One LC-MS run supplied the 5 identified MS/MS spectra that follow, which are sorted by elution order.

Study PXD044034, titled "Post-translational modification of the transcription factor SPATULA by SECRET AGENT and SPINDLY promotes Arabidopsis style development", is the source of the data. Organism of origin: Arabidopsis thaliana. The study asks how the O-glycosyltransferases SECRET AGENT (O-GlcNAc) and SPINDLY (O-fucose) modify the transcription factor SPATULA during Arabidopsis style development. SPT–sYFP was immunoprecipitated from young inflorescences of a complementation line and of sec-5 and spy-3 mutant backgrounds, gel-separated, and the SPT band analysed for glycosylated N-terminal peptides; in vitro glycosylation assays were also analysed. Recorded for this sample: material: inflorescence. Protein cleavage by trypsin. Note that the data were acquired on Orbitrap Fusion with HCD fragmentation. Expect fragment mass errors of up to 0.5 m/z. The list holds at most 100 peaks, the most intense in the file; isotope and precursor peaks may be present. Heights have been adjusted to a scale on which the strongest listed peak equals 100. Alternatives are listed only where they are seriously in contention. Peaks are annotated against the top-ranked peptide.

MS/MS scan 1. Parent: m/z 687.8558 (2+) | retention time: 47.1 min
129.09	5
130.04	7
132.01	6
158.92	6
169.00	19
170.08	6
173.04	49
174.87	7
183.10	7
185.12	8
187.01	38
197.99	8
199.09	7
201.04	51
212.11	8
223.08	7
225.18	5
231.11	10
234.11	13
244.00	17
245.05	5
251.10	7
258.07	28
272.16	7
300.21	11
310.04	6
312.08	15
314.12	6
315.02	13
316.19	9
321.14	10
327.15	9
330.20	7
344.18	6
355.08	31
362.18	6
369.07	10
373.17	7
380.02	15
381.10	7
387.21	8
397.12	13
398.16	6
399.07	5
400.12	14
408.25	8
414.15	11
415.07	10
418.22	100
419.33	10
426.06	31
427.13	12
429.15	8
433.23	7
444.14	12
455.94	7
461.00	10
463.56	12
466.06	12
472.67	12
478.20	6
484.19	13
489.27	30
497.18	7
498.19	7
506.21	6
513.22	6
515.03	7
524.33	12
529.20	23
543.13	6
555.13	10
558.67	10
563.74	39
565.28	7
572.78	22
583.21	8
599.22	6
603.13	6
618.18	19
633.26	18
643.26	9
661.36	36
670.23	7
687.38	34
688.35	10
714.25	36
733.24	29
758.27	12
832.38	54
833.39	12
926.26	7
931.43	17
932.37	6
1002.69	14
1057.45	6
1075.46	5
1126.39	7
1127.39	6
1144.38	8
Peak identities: 132.01: y1; 231.11: y2; 433.23: y4; 714.25: y7; 426.06: y8++; 1075.46: y10; 201.04: b2; 300.21: b3; 387.21: b4; 524.33: b5; 661.36: b6; 758.27: b7; 1144.38: b11; 599.22: y6-H2O; 183.10: b2-H2O; 369.07: b4-H2O; 506.21: b5-H2O; 643.26: b6-H2O; 1126.39: b11-H2O; 173.04: a2; 272.16: a3; 529.20: b10++ or y10-H2O++; 1127.39: b11-H2O iso1
Proposed peptide: SLVSHHPPSDSVL
Estimated confidence: almost certain
Other possibilities: none in contention
Specificity: one end was not made by the enzyme

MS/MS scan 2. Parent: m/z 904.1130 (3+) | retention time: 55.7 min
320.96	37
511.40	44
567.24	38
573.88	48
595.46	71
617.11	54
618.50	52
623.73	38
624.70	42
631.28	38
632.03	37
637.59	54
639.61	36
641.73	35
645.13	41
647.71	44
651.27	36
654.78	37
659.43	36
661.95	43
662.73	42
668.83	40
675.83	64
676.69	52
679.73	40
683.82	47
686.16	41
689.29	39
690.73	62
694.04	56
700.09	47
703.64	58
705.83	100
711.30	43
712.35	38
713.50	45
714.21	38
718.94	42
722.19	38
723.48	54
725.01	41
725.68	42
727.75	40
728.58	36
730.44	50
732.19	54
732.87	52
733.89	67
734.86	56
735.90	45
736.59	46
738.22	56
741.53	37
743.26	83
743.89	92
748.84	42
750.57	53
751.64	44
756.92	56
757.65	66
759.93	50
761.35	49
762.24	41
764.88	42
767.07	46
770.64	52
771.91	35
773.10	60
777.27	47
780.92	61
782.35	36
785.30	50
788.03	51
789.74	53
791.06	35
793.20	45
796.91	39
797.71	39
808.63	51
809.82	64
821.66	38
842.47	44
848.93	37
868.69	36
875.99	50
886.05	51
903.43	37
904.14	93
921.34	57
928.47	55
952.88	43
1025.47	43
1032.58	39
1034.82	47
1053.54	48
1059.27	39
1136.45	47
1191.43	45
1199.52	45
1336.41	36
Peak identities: 743.26: y6; 928.47: y8; 921.34: b9; 668.83: b13++
Proposed peptide: NIGHSNANITGEQALFDGQPDLKDR
Estimated confidence: highly likely
Other possibilities: none in contention
Specificity: one end was not made by the enzyme

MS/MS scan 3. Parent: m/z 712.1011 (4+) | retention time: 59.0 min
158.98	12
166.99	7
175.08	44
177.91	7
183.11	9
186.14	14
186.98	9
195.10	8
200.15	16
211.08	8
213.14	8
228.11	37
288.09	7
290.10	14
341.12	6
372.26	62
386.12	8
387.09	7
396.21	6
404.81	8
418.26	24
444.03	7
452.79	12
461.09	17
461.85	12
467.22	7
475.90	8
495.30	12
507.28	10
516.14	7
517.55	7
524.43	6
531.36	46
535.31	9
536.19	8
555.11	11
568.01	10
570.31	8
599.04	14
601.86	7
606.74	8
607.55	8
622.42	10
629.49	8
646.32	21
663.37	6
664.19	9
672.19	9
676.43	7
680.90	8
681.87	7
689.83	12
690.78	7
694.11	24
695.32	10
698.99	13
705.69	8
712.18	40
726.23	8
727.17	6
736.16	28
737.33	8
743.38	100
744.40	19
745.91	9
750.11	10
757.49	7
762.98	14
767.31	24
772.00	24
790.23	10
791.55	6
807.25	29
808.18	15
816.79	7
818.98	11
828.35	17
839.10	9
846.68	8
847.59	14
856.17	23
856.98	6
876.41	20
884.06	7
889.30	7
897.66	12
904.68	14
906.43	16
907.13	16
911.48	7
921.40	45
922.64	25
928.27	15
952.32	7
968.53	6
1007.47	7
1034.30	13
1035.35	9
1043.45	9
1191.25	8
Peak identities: 175.08: y1; 290.10: y2; 418.26: y3; 531.36: y4; 646.32: y5; 743.38: y6; 372.26: y6++; 1043.45: y9; 856.17: y15++; 906.43: y16++; 228.11: b2; 341.12: b3; 535.31: b5; 622.42: b6; 921.40: b9; 672.19: b13++; 772.00: b15++; 828.35: b16++; 211.08: b2-NH3; 663.37: b13-H2O++; 762.98: b15-H2O++; 200.15: a2; 507.28: a5; 744.40: y6 iso1
Proposed peptide: LNIGHSNANITGEQALFDGQPDLKDR, carrying a sodium ion in place of a proton (+21.982 Da) at an undetermined site
Estimated confidence: highly likely
Other possibilities: none in contention

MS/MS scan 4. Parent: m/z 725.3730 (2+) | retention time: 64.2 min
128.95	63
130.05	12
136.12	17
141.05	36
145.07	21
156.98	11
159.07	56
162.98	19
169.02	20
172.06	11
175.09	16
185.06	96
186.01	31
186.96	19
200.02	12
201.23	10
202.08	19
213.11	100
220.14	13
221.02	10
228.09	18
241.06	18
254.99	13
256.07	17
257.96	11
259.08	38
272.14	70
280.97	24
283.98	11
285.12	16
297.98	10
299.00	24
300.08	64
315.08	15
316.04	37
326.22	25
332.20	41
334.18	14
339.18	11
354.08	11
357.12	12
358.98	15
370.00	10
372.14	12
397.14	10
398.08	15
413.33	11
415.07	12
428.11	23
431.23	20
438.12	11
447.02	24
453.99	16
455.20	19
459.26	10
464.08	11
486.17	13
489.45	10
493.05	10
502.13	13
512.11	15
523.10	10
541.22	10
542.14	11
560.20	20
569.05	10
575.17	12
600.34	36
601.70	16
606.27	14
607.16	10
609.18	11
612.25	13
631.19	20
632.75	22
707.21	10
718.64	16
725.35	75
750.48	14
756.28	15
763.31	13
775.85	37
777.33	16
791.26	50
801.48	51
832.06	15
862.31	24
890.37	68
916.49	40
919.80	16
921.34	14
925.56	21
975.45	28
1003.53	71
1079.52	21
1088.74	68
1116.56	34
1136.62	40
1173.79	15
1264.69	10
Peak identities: 162.98: y2; 220.14: y3; 334.18: y5; 447.02: y6; 560.20: y7; 256.07: b2; 428.11: b4; 575.17: b5; 791.26: b7; 890.37: b8; 1003.53: b9; 1116.56: b10; 202.08: y3-H2O; 128.95: a1; 228.09: a2; 285.12: a3
Proposed peptide: RVGDFSEVLIGGGSG
Estimated confidence: almost certain
Other possibilities: none in contention
Specificity: one end was not made by the enzyme

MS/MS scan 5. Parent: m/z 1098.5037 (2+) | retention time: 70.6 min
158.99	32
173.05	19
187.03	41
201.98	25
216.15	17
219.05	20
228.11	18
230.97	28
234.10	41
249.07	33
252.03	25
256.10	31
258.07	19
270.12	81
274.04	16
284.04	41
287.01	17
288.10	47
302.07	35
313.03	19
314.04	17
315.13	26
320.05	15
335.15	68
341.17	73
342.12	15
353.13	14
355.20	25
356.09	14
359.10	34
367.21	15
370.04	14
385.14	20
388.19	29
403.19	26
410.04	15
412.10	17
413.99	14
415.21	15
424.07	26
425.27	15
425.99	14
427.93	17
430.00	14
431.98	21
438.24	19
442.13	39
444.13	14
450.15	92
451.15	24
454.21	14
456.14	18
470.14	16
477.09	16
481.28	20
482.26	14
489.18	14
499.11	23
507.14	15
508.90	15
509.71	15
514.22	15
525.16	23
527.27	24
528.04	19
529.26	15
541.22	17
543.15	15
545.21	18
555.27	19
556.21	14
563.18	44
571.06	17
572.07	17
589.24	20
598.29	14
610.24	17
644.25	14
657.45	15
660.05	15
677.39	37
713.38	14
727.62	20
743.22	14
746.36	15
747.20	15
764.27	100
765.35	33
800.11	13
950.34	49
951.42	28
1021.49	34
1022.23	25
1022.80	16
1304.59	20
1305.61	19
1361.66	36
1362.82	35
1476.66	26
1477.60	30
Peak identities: 234.10: y2; 335.15: y3; 450.15: y4; 563.18: y5; 677.39: y6; 764.27: y7; 950.34: y8; 1021.49: y9; 1304.59: y11; 1361.66: y12; 1476.66: y13; 187.03: b2; 288.10: b3; 359.10: b4; 545.21: y5-H2O; 746.36: y7-H2O; 270.12: b3-H2O; 341.17: b4-H2O; 589.24: b6-H2O; 451.15: y4 iso1; 765.35: y7 iso1; 951.42: y8 iso1; 1305.61: y11 iso1; 1362.82: y12 iso1
Proposed peptide: GETAM[Oxidation]TIN[Deamidated]GPWAWSNIDTSK
Estimated confidence: almost certain
Other possibilities: none in contention
Protein's organism: Escherichia coli